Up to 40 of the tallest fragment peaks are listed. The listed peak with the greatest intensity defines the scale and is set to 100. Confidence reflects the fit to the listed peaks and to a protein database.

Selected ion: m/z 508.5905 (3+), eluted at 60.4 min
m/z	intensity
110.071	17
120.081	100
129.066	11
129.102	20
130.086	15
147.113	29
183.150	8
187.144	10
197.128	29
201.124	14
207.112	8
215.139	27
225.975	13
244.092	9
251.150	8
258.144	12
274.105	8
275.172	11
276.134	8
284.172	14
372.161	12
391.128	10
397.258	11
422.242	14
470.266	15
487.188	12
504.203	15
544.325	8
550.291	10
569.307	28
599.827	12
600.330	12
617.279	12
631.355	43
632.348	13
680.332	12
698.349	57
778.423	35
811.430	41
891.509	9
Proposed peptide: EIM[Oxidation]DQLFSFLHK (99%)
Modified residues: oxidation on M3
Chemical formula: C70H106N16O20S
Monoisotopic mass: 1522.7490 Da
Precursor error: +0.4 ppm
Matched intensity: 50%
Cleavages seen: 7 of 11
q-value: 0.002
Order not fixed by the main ion series: E1-Q5
Interpreted peaks: 147.113 -> y1, 284.172 -> y2, 397.258 -> y3, 544.325 -> y4, 631.355 -> y5, 778.423 -> y6, 891.509 -> y7, 129.102 -> y1-H2O, 130.086 -> y1-NH3, 372.161 -> b3-H2O, 487.188 -> b4-H2O, 215.139 -> a2, 244.092 -> int(DQ), 251.150 -> int(LH), 391.128 -> int(M[Oxidation]DQ), 110.071 -> immonium H, 120.081 -> immonium F

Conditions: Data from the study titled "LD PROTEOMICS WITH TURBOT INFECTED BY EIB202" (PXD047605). Sample organism: Scophthalmus maximus. The digesting enzyme was trypsin. Fragmentation by HCD; spectra measured on Q Exactive HF.